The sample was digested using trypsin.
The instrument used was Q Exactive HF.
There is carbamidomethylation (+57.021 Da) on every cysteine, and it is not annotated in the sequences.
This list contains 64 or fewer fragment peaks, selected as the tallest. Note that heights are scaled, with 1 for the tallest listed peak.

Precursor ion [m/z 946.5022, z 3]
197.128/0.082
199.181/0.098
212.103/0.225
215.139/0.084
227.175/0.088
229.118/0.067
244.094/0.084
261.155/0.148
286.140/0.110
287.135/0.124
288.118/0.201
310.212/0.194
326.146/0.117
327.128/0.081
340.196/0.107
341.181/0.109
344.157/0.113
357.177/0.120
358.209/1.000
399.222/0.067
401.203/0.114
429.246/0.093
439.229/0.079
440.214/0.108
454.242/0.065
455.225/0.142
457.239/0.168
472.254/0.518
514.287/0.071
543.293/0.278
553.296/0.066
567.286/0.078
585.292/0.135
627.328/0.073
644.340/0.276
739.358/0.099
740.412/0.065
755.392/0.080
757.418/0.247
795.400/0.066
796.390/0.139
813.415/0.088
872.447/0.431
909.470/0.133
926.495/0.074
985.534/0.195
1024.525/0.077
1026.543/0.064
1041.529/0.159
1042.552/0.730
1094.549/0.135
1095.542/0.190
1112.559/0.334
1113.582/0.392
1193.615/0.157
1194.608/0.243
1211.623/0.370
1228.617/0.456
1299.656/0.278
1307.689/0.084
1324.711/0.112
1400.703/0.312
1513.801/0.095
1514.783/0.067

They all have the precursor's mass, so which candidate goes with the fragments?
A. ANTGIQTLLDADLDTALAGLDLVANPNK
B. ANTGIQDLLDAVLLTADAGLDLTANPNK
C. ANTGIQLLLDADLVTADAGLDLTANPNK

Option B. Per candidate, the matched b and y ions number 8 for A, 24 for B and 17 for C.

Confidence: almost certain
Interpreted peaks: 261.16 is y2, 358.21 is y3, 472.25 is y4, 543.29 is y5, 644.34 is y6, 757.42 is y7, 872.45 is y8, 985.53 is y9, 1042.55 is y10, 1113.58 is y11, 1228.62 is y12, 1299.66 is y13, 1400.70 is y14, 1513.80 is y15, 287.14 is b3, 344.16 is b4, 457.24 is b5, 585.29 is b6, 813.42 is b8, 926.50 is b9, 1041.53 is b10, 1112.56 is b11, 1211.62 is b12, 1324.71 is b13, 340.20 is y3-H2O, 341.18 is y3-NH3, 454.24 is y4-H2O, 455.23 is y4-NH3, 326.15 is b4-H2O, 327.13 is b4-NH3, 439.23 is b5-H2O, 440.21 is b5-NH3, 567.29 is b6-H2O, 795.40 is b8-H2O, 796.39 is b8-NH3, 909.47 is b9-NH3, 1094.55 is b11-H2O, 1095.54 is b11-NH3, 1193.62 is b12-H2O, 1194.61 is b12-NH3, 1307.69 is b13-NH3, 429.25 is a5, 197.13 is internal-LT-H2O, 199.18 is internal-LL-CO, 212.10 is internal-NP, 215.14 is internal-LT, 227.18 is internal-LL, 229.12 is internal-DL, 244.09 is internal-QD, 286.14 is internal-DAV, 288.12 is internal-TAD, 357.18 is internal-IQD, 399.22 is internal-LDAV, 401.20 is internal-LTAD